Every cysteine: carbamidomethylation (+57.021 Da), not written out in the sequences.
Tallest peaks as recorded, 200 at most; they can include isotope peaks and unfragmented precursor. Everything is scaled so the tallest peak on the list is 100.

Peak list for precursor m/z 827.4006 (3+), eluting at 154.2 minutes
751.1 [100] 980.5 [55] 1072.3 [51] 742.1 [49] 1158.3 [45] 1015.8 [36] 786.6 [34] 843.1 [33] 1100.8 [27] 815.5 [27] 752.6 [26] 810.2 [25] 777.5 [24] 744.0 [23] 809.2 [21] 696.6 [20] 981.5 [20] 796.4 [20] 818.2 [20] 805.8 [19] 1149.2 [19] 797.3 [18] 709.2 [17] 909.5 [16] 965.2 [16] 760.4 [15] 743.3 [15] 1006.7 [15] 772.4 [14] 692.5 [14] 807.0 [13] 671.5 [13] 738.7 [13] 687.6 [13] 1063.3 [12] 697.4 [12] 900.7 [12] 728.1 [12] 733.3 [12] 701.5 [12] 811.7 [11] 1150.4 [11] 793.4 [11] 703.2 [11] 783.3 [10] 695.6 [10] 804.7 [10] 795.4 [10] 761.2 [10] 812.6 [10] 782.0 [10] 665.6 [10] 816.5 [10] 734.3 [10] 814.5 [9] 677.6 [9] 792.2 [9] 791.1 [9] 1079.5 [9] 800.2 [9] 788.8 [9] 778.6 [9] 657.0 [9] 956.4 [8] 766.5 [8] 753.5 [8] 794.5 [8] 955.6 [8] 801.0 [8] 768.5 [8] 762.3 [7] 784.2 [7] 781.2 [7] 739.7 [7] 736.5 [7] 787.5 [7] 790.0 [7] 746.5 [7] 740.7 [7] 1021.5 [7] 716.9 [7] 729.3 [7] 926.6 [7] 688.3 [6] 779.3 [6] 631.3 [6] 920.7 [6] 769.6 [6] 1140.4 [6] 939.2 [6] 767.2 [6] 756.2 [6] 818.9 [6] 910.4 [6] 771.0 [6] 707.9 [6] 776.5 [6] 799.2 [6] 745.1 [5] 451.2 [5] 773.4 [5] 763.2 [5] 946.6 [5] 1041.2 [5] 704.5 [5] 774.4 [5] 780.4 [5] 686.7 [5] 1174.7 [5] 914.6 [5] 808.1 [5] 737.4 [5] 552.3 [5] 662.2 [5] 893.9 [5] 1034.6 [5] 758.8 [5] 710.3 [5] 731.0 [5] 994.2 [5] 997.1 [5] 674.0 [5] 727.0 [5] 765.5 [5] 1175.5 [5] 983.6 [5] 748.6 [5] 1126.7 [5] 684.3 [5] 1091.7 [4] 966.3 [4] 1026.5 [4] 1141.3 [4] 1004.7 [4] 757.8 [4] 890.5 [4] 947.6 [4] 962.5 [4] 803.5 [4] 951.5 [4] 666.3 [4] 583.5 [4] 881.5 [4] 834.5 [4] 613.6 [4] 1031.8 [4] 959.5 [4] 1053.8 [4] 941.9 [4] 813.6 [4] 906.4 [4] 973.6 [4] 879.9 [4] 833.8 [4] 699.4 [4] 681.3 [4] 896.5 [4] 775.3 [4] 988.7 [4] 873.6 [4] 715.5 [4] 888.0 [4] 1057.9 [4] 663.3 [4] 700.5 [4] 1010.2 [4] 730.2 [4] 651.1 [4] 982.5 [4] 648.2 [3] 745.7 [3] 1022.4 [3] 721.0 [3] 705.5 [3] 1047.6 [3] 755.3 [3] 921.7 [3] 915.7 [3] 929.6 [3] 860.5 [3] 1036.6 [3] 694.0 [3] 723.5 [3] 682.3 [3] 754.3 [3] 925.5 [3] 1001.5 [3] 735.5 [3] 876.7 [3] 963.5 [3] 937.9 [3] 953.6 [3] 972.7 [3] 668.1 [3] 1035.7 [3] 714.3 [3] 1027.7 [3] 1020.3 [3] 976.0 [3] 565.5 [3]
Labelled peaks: 751.1 -> b14++, 980.5 -> y9, 1072.3 -> b20++, 742.1 -> y20+++ or b14-H2O++, 1158.3 -> b22++, 1015.8 -> b19++, 786.6 -> b15++, 843.1 -> b16++, 1100.8 -> b21++, 981.5 -> y9 isotope, 796.4 -> y7, 909.5 -> y8, 965.2 -> b18++, 900.7 -> b17++, 701.5 -> b13++, 1079.5 -> y10, 910.4 -> y8 isotope, 451.2 -> y4, 552.3 -> y5, 681.3 -> y6
Shortlist:
1. EAGKDKVNPDEFAVALDETLGDF, probability 99%
Modifications: none; Molecular formula: C109H166N26O40; Theoretical neutral mass: 2479.1755 Da; Precursor mass error: +1.8 ppm; Bonds covered: 10 of 22; Protein match: PDZ domain-containing protein GIPC2 (GIPC2, Q8TF65); Protein's organism: Homo sapiens; Neutral mass: 2479.180 Da; Order taken from the database: E1-A13

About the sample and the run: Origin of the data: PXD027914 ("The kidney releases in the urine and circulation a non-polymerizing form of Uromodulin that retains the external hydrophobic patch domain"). Taxon: Homo sapiens. The sample: method: Orbitrap Fusion Lumos, chymotrypsin digest, CID. Peptides were produced with chymotrypsin as the protease. Fragmentation was carried out by CID. Expect fragment mass errors of up to 0.5 m/z.